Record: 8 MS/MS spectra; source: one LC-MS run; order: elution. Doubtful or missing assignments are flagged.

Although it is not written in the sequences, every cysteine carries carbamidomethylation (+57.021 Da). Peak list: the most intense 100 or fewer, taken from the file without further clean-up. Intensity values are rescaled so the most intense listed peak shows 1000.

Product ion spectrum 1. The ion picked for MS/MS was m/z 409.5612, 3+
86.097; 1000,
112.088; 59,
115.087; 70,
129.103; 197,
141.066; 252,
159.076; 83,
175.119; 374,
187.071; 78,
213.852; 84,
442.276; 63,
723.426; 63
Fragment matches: 175.119: y1 | 442.276: y4 | 187.071: b2 | 723.426: y7-NH3 | 159.076: a2 | 86.097: L/I immonium | 112.088: R-NH3 immonium
What it could be:
1) ADDAIAARPGIR at M+1 [fairly confident]
Explained intensity: 74% | Measured neutral mass: 1225.662 Da (M+1 peak) | Residues the ladder does not order: A1-D2, D3-R8, P9-I11

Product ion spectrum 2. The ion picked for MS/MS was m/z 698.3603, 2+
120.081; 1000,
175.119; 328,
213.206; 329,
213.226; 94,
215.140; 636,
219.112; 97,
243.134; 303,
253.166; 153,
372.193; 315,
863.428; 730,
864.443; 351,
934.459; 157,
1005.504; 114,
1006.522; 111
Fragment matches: 175.119: y1 | 863.428: y7 | 934.459: y8 | 1005.504: y9 | 243.134: b2 | 372.193: b3-H2O | 215.140: a2 | 219.112: internal FA | 120.081: F immonium
What it could be:
1) ELFAAPQQAYTR at M+1 [fairly confident]
Explained intensity: 78% | Measured neutral mass: 1394.706 Da (M+1 peak) | Residues the ladder does not order: E1-L2, P6-T11

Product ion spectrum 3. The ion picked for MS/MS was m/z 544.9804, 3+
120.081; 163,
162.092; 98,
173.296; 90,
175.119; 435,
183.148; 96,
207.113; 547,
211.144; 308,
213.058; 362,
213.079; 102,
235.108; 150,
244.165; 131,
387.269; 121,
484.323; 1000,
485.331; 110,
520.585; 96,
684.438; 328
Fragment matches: 175.119: y1 | 387.269: y3 | 484.323: y4 | 684.438: y6 | 183.148: internal LP-CO | 211.144: internal LP | 485.331: y4 13C
What it could be:
1) VNAHLGVDAASLPLVR at M+1 [fairly confident]
Explained intensity: 58% | Measured neutral mass: 1631.919 Da (M+1 peak) | Residues the ladder does not order: V1-A10, S11-L12, L14-V15

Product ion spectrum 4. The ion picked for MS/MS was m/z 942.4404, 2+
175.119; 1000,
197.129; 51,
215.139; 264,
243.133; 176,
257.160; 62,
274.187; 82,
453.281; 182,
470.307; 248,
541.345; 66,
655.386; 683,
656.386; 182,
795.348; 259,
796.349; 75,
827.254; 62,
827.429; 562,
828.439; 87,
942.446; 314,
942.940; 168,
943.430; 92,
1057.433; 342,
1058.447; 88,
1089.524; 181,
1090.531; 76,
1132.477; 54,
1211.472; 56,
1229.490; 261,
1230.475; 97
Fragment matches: 175.119: y1 | 274.187: y2 | 470.307: y4 | 541.345: y5 | 655.386: y6 | 827.429: y8 | 1089.524: y10 | 243.133: b2 | 795.348: b7 | 1057.433: b9 | 1229.490: b11 | 257.160: y2-NH3 | 453.281: y4-NH3 | 1211.472: b11-H2O | 215.139: a2 | 197.129: internal PV | 656.386: y6 13C | 796.349: b7 13C | 828.439: y8 13C | 1090.531: y10 13C
What it could be:
1) ELLSSQDFDGDNAPVVR, carrying a sodium ion in place of a proton (+21.982 Da) at an undetermined site [fairly confident]
Measured neutral mass: 1882.866 Da

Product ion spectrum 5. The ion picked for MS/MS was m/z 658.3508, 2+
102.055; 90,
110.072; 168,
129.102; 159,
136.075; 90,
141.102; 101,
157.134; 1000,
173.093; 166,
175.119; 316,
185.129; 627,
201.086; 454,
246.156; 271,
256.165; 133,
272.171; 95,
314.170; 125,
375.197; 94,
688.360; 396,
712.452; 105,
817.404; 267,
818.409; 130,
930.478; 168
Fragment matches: 175.119: y1 | 246.156: y2 | 375.197: y3 | 688.360: y6 | 817.404: y7 | 185.129: b2 | 256.165: b3 | 157.134: a2 | 173.093: internal AE-CO | 201.086: internal AE | 314.170: internal IAE | 102.055: E immonium | 818.409: y7 13C
What it could be:
1) AIAEIEAEIEAR at M+1 [confident]
Explained intensity: 82% | Measured neutral mass: 1314.687 Da (M+1 peak) | Residues the ladder does not order: A1-I2, E4-I5, A7-I9

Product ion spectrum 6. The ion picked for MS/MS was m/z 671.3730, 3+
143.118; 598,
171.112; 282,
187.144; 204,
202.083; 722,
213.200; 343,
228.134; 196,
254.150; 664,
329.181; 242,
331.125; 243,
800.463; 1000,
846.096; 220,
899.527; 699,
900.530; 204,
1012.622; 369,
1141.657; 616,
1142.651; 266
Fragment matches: 800.463: y7 | 899.527: y8 | 1012.622: y9 | 1141.657: y10 | 329.181: b4 | 254.150: b3-H2O | 143.118: internal LG-CO | 171.112: internal LG | 202.083: internal NS | 228.134: internal IN | 331.125: internal NSE | 900.530: y8 13C | 1142.651: y10 13C
What it could be:
1) GTLGINSEVEIVGLRPTQ[Deamidated]K [leaning]
Measured neutral mass: 2011.097 Da

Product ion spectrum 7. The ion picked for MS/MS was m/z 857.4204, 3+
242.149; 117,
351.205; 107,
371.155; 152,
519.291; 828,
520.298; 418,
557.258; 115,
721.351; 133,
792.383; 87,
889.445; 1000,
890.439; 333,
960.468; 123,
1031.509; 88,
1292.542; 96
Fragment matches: 351.205: y3 | 519.291: y5 | 721.351: y7 | 792.383: y8 | 889.445: y9 | 960.468: y10 | 1031.509: y11 | 242.149: b3 | 557.258: b6 | 371.155: internal PASD | 520.298: y5 13C
What it could be:
1) GALEDAGAM[Oxidation]EYTTIVAAPASDPAGFK at M+1 [fairly confident]
Explained intensity: 88% | Measured neutral mass: 2569.239 Da (M+1 peak) | Residues the ladder does not order: G1-L3, E4-A6, G7-V15, S20-D21, P22-A23, G24-K26

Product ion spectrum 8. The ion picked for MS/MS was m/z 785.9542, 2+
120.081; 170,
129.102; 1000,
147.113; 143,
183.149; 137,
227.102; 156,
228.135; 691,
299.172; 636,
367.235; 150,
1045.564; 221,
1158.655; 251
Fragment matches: 1045.564: y10 | 1158.655: y11 | 228.135: b2 | 299.172: b3
What it could be:
1) LNALLNGVTDIVTAR at M+1 [fairly confident]
Explained intensity: 51% | Measured neutral mass: 1569.894 Da (M+1 peak) | Residues the ladder does not order: L1-N2, N6-R15

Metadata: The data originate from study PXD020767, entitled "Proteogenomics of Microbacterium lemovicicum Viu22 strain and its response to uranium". The sample is from Microbacterium sp. LEw-1055. Proteins were subjected to digestion with trypsin. Source instrument: Q Exactive HF.